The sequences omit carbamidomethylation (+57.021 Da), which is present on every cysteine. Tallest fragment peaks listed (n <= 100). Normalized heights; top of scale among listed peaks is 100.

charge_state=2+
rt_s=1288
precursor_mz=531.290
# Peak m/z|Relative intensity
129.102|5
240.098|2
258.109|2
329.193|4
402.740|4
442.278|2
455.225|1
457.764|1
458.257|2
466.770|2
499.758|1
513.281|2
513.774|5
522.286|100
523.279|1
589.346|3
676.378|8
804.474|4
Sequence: EQKSFLGPR - very strong, 99%
Cleavages seen: 6 of 8
Neutral mass: 1060.565 Da
Peaks accounted for: 240.098 -> b2-18, 258.109 -> b2, 329.193 -> y3, 402.740 -> y7^2, 442.278 -> y4, 455.225 -> b4-18, 457.764 -> y8-18^2, 458.257 -> y8-17^2, 466.770 -> y8^2, 522.286 -> prec-18^2, 589.346 -> y5, 676.378 -> y6, 804.474 -> y7

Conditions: Recorded for this sample: run type: standard. Fragmentation technique: HCD. The sample consists of synthetic peptides.